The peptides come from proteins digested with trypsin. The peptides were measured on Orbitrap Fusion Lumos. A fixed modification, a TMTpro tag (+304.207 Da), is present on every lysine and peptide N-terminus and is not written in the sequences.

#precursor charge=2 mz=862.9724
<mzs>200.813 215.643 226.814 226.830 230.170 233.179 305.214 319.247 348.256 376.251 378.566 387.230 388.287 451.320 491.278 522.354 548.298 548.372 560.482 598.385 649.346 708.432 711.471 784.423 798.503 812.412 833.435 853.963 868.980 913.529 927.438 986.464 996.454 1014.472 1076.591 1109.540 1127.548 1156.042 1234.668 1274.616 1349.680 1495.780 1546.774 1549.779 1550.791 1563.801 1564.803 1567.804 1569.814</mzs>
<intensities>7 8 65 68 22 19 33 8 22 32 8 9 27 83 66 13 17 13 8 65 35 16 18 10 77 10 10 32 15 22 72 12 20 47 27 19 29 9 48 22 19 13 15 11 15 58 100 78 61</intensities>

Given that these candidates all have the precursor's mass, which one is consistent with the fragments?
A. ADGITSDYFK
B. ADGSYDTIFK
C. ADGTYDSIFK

C - ADGTYDSIFK. Series b and y, matched ions: 9 for A, 11 for B and 17 for C.

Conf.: confident
Fragment ions:
whole tag 305.214
a1 348.256
b1 376.251
y1 451.320
b2 491.278
b3 548.298
y2 598.385
b4 649.346
y3 711.471
y4 798.503
b5 812.412
p-H2O++ 853.963
y5 913.529
b6 927.438
b7-H2O 996.454
b7 1014.472
y6 1076.591
b8-H2O 1109.540
b8 1127.548
y8 1234.668
b9 1274.616
y9 1349.680